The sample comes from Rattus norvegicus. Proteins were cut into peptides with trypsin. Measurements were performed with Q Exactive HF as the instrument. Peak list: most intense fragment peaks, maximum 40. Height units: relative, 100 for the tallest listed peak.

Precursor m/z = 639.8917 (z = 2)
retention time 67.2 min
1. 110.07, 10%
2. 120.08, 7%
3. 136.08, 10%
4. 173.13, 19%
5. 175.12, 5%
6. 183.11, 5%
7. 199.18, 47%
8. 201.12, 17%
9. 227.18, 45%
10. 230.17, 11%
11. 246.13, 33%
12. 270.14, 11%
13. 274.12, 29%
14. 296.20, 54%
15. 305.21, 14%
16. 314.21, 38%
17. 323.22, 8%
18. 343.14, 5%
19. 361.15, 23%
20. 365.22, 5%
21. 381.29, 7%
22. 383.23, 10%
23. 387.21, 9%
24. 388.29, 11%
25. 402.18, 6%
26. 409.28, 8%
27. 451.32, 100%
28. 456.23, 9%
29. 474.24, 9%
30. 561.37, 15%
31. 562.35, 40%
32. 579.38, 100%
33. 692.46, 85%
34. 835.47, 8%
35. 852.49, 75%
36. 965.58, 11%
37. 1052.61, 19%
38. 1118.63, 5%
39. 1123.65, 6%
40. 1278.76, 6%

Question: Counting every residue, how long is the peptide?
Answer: It contains 8 residues.

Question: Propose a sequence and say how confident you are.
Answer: LLSLC[Carbamidomethyl]LQK[TMTpro] - 99%

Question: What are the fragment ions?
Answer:
y1 451.32
y2 579.38
y3 692.46
y4 852.49
y5 965.58
y6 1052.61
b2 227.18
b3 314.21
y2-H2O 561.37
y2-NH3 562.35
y4-NH3 835.47
b3-H2O 296.20
b4-H2O 409.28
a2 199.18
int. LS-CO 173.13
int. LS-H2O 183.11
int. LS 201.12
int. LC[Carbamidomethyl]-CO 246.13
int. LC[Carbamidomethyl] 274.12
int. SLC[Carbamidomethyl]-H2O 343.14
int. SLC[Carbamidomethyl] 361.15
int. LC[Carbamidomethyl]L 387.21
int. C[Carbamidomethyl]LQ 402.18
int. LSLC[Carbamidomethyl] 474.24
tag ion 305.21

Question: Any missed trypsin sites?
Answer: There are none.

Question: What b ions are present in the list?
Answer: b2 and b3.

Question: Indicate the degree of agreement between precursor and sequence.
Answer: The m/z calculates to 639.8924, so the error is -1.0 ppm.

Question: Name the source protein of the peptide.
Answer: STE20/SPS1-related proline-alanine-rich protein kinase (Stk39, O88506), residues 322 to 329.